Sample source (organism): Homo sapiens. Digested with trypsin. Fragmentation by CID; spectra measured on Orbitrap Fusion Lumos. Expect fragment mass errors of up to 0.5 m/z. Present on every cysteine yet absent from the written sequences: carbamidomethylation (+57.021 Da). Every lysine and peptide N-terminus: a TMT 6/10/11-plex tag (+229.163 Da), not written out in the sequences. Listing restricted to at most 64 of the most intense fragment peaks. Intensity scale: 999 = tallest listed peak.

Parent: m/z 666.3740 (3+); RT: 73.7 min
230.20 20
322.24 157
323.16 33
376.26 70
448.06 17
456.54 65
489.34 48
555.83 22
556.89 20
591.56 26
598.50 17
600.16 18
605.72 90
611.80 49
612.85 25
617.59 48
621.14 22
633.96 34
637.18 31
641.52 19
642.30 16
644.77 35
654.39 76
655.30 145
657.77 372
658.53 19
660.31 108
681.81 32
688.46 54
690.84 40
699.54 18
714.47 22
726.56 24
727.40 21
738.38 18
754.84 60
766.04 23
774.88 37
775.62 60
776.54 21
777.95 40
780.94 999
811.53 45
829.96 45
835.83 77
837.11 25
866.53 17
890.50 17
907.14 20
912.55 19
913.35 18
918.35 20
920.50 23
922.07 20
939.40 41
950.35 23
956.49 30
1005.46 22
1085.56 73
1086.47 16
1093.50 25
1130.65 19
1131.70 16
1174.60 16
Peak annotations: 376.26 [y1], 489.34 [y2], 611.80 [b8(2+)], 655.30 [b9(2+)], 660.31 [precursor-18(3+)], 688.46 [y4], 714.47 [b4], 775.62 [y5], 776.54 [y5 13C], 912.55 [y6], 956.49 [b6], 1085.56 [b7], 1086.47 [b7 13C]
Peptide: QLQDEIEHSAQLK, 99%
Modifications: only the fixed ones | Calculated mass: 1996.0995 Da | Error: +0.3 ppm | Intensity explained: 19% | Cleavages seen: 7 of 12 | From protein: Centriole and centriolar satellite protein OFD1 (OFD1, O75665) | Residues: 510-522 | Taxon: Homo sapiens | Measured neutral mass: 1996.100 Da